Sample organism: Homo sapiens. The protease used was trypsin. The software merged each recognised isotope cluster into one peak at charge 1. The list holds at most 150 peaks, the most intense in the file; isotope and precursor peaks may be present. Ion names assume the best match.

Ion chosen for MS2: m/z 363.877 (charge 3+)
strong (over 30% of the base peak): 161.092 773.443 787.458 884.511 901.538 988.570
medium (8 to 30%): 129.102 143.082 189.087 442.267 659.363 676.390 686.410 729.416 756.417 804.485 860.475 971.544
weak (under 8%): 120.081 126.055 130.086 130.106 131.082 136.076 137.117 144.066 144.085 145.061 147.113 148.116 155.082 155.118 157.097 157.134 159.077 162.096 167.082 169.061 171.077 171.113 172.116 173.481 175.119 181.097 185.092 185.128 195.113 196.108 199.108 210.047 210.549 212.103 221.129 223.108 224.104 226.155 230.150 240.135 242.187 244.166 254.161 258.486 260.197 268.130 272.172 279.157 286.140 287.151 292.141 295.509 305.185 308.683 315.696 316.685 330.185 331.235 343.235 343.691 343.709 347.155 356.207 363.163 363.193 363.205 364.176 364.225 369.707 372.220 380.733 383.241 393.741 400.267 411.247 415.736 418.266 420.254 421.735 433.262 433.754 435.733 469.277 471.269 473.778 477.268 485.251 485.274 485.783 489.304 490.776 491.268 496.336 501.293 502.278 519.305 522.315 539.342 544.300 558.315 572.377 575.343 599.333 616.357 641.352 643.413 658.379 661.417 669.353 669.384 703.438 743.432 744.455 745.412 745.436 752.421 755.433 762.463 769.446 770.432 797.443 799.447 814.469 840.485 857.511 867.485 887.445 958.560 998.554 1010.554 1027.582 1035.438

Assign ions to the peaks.
147.113 [y1 +K], 244.166 [y2 +P], 400.267 [y3 +R], 703.438 [y5 +FR], 804.485 [y6 +T], 901.538 [y7 +P], 988.570 [y8 +S], 189.087 [b2 +TS], 286.140 [b3 +P], 129.102 [y1-H2O], 130.086 [y1-NH3], 226.155 [y2-H2O], 383.241 [y3-NH3], 539.342 [y4-NH3], 686.410 [y5-NH3], 343.709 [y5-NH3 2+], 787.458 [y6-NH3], 393.741 [y6-H2O 2+], 884.511 [y7-NH3], 442.267 [y7-H2O 2+], 971.544 [y8-NH3], 485.783 [y8-H2O 2+], 171.077 [b2-H2O], 268.130 [b3-H2O], 161.092 [a2], 157.097 [int SP-CO], 167.082 [int SP-H2O], 171.113 [int PT-CO], 181.097 [int PT-H2O], 185.092 [int SP], 199.108 [int PT], 254.161 [int RP], 502.278 [int PTFR], 658.379 [int PTFRR], 755.433 [int PTFRRP], 120.081 [immonium F], 130.106 [y1-H2O isotope], 148.116 [y1 isotope], 162.096 [a2 isotope], 172.116 [int PT-CO isotope]

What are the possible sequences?
- TSPTFRRPK 99%

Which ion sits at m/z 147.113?
The ion at m/z 147.113 is y1, corresponding to the last residue (K), charge 1+.